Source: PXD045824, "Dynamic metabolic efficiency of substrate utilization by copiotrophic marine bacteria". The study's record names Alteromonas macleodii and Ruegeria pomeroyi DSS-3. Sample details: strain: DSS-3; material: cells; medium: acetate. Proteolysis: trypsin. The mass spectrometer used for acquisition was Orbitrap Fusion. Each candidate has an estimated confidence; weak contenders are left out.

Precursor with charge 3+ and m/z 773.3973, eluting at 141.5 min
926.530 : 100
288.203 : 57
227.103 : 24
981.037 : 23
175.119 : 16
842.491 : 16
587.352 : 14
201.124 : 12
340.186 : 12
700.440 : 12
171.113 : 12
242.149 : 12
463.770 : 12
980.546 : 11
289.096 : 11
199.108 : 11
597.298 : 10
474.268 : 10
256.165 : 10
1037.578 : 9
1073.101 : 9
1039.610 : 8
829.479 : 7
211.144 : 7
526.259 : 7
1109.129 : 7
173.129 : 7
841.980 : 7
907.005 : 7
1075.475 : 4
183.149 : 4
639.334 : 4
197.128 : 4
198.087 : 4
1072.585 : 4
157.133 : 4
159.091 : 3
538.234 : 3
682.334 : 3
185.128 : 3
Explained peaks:
m/z 175.119: y1
m/z 288.203: y2
m/z 474.268: y4
m/z 587.352: y5
m/z 700.440: y6
m/z 829.479: y7
m/z 926.530: y8
m/z 463.770: y8 2+
m/z 1039.610: y9
m/z 201.124: b2
m/z 173.129: a2
m/z 157.133: int(LA-CO)
m/z 183.149: int(LP-CO)
m/z 185.128: int(LA)
m/z 199.108: int(PE-CO)
m/z 211.144: int(LP)
m/z 227.103: int(PE)
m/z 289.096: int(C[Carbamidomethyl]Q)
m/z 340.186: int(LPE)
m/z 639.334: int(PEILAD)
Peptide: VTSTDTLC[Carbamidomethyl]QC[Carbamidomethyl]LLPEILADLR
Confidence: highly likely
Modified residues: carbamidomethylation on C8 and carbamidomethylation on C10 | Chemical formula: C98H168N26O34S2 | Monoisotopic mass: 2317.1658 Da | Precursor error: +1.9 ppm | Explained intensity: 67% | Cleavages seen: 9 of 19 | From protein: Transcriptional regulator, LysR family (SPO2098, Q5LRM7) | Taxon: Ruegeria pomeroyi | Residues the ladder does not order: V1-T2, S3-L11, A17-D18